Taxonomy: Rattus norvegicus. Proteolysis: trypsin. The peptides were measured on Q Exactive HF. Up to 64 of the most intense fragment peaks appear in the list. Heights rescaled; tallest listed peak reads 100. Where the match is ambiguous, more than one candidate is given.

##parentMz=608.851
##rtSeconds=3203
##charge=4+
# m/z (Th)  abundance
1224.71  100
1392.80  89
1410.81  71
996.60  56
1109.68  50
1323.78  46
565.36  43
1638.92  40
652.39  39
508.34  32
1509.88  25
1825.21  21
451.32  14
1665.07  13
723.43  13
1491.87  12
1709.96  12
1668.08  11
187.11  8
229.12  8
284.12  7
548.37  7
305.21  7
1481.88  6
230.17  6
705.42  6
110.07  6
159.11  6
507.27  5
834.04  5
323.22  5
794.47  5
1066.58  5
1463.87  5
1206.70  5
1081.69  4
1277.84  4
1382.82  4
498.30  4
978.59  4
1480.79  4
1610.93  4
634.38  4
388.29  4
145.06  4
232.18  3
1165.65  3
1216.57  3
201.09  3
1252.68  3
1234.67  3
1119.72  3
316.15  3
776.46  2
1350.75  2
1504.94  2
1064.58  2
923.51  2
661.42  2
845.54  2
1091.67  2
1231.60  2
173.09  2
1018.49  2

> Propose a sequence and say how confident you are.
(+304.21)-SDGK(+304.21)IDVSVEAASGGK(+304.21)
Match probability: 0.99

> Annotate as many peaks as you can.
145.06 -> internal SG; 159.11 -> internal VS-CO; 173.09 -> internal EA-CO; 187.11 -> internal VS; 201.09 -> internal EA; 229.12 -> internal ID; 305.21 -> cleaved tag; 316.15 -> internal SVE; 451.32 -> y1; 507.27 -> b2; 508.34 -> y2; 565.36 -> y3; 634.38 -> y4-H2O; 652.39 -> y4; 661.42 -> internal K(+304.21)ID; 705.42 -> y5-H2O; 723.43 -> y5; 776.46 -> y6-H2O; 794.47 -> y6; 923.51 -> y7; 978.59 -> b4-H2O; 996.60 -> b4; 1081.69 -> a5; 1091.67 -> b5-H2O; 1109.68 -> b5; 1206.70 -> b6-H2O; 1224.71 -> b6; 1323.78 -> b7; 1382.82 -> a8; 1392.80 -> b8-H2O; 1410.81 -> b8; 1481.88 -> a9; 1491.87 -> b9-H2O; 1509.88 -> b9; 1610.93 -> a10; 1638.92 -> b10; 1709.96 -> b11

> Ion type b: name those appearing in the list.
b2, b4, b5, b6, b7, b8, b9, b10 and b11.